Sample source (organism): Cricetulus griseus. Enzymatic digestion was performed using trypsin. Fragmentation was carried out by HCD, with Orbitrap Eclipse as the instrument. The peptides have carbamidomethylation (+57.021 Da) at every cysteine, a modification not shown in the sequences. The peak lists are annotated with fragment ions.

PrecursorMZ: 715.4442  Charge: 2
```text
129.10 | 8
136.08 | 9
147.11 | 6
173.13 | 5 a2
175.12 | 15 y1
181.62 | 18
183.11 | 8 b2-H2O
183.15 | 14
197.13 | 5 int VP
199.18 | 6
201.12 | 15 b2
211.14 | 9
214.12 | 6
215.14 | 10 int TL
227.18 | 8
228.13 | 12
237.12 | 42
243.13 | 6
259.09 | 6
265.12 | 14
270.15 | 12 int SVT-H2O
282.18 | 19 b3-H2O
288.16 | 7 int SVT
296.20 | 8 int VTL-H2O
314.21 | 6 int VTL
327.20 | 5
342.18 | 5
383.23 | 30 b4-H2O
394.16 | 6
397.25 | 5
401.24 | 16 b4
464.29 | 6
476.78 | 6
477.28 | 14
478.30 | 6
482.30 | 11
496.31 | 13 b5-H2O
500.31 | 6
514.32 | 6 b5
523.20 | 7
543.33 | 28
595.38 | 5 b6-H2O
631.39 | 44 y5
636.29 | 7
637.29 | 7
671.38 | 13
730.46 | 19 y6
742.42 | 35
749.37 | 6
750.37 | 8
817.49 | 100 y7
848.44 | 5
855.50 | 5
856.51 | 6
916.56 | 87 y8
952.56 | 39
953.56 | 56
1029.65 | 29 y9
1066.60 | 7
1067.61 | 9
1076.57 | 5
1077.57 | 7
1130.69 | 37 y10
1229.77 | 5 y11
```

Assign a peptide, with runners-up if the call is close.
ISVTLVSVPFLVR
ID confidence: confident
Looks chimeric with: TYEELLVNLNPIAQPLASR, charge 3, m/z 714.39; its peaks: b2 265.12, b3 394.16, b4 523.20, y5 543.33, b5 636.29, y6 671.38, y7 742.42, b6 749.37, b7 848.44, y8 855.50, y9 952.56, y10 1066.60